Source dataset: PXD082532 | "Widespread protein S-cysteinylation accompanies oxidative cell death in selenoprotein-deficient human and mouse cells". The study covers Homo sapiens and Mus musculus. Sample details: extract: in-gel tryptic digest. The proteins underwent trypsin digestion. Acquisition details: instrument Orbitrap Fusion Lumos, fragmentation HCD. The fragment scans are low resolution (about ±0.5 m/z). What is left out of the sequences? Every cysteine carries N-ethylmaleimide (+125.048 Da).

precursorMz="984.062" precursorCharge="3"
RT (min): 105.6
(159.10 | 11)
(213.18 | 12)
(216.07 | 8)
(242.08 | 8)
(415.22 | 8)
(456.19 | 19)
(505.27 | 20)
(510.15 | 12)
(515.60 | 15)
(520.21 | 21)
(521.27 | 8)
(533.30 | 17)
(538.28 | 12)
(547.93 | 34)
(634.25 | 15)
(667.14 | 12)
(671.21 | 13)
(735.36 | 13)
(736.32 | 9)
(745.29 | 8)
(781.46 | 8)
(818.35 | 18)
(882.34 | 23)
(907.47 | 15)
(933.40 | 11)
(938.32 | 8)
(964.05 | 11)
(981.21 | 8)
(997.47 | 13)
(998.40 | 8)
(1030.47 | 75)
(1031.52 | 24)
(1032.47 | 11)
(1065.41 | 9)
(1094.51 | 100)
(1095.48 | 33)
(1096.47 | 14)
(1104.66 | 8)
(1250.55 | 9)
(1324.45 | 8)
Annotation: 1094.51 y9; 547.93 y9²⁺; 1095.48 y9 iso1; 882.34 y7 or a8; 520.21 y4; 634.25 y5; 735.36 y6; 997.47 y8; 538.28 b5; 667.14 b6; 510.15 a5; 159.10 Imm-W; 521.27 y4 iso1; 998.40 y8 iso1; 242.08 b3-H2O; 1324.45 b10
Putative peptide: DGSDYEGWCWPGSAGYPDFTNPTM(ox)R
Est. probability: 0.90
Modified residues: oxidation on M24
Calculated mass: 2949.1647 Da
Explained intensity: 48%
Bonds covered: 8 of 24
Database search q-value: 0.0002
Measured neutral mass: 2949.164 Da
Order not shown by the fragments: D1-Y5, G7-W10, P11-Y16, D18-F19, P22-R25